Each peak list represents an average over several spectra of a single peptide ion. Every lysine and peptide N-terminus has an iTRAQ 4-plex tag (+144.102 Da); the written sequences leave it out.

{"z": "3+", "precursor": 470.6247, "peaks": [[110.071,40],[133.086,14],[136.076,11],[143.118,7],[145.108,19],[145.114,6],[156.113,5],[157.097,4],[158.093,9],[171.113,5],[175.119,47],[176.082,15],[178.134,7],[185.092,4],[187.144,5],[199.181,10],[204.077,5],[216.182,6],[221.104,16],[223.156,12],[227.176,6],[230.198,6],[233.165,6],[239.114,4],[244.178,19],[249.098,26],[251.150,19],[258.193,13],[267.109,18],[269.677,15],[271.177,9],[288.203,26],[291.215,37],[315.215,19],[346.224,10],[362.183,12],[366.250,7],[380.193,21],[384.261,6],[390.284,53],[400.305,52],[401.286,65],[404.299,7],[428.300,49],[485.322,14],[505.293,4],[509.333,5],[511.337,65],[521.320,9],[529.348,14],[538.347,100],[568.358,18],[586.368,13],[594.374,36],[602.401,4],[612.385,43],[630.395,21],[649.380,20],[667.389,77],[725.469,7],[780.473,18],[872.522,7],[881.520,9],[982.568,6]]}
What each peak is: 175.119 y1; 288.203 y2; 401.286 y3; 538.347 y4; 269.677 y4++; 667.389 y5; 780.473 y6; 881.520 y7; 982.568 y8; 258.193 b1; 315.215 b2; 428.300 b3; 529.348 b4; 630.395 b5; 872.522 b7; 505.293 b8++; 158.093 y1-NH3; 271.177 y2-NH3; 384.261 y3-NH3; 521.320 y4-NH3; 649.380 y5-H2O; 511.337 b4-H2O; 612.385 b5-H2O; 725.469 b6-H2O; 230.198 a1; 400.305 a3; 602.401 a5; 143.118 internal GI-CO; 171.113 internal GI; 199.181 internal LI-CO; 223.156 internal HL-CO; 227.176 internal LI; 239.114 internal EH-CO; 249.098 internal EH-H2O; 251.150 internal HL; 267.109 internal EH; 362.183 internal IEH-H2O; 380.193 internal IEH; 110.071 H immonium; 145.108 cleaved tag
First choice: LGITTIEHLIR
Match probability: 0.99
Calculated mass: 1408.8524 Da
Intensity explained: 74%
Cleavages seen: 10 of 10
Order not shown by the fragments: none

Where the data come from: Sample organism: Plasmodium falciparum. The experiment used HCD for fragmentation.